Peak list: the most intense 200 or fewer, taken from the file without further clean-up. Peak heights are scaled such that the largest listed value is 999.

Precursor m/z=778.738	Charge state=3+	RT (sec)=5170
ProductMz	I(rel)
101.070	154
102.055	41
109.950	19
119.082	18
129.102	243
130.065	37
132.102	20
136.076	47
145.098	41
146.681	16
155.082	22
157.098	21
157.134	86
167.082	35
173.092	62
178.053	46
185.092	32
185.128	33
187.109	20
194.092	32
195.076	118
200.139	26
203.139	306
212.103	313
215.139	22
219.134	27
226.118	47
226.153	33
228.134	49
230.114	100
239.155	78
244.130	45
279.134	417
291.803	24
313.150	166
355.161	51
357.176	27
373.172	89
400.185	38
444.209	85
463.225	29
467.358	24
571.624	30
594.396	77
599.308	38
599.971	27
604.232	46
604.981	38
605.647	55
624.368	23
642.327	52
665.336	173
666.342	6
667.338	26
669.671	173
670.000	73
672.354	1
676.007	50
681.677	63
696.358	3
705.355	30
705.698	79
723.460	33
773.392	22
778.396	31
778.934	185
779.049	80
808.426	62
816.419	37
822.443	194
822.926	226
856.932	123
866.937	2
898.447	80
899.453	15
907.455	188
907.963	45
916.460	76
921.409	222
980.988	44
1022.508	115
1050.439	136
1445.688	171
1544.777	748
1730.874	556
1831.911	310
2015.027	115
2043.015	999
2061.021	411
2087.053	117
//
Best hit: DKEAC(+57.02)FAVEGPKLVVSTQTALA, probability 99%
Elemental formula: C102H168N26O34S
Monoisotopic mass: 2333.1937 Da
Intensity explained: 61%
Backbone bonds with an ion: 13 of 21
Protein's organism: Bos taurus
Fragment ions:
y2 203.139
b2 244.130
b3 373.172
b4 444.209
b5 604.232
b8 921.409
b9 1050.439
b13 1445.688
b14 1544.777
b15^2+ 822.443
b16 1730.874
b17 1831.911
b17^2+ 916.460
b19 2061.021
y2-H2O 185.128
y8-NH3 773.392
b2-H2O 226.118
b3-H2O 355.161
b16-H2O^2+ 856.932
b17-H2O^2+ 907.455
b19-H2O 2043.015
b19-NH3^2+ 1022.508
int(TA-CO) 145.098
int(GP) 155.082
int(TA) 173.092
int(TQ-H2O) 212.103
int(PK) 226.153
int(TQ) 230.114
int(AVEG) 357.176
Imm-Q 101.070
Imm-E 102.055
b17-H2O^2+ iso1 907.963

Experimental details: Sample species: Mus musculus. No protease step here; the peptides were measured undigested. Instrument of acquisition: Q Exactive.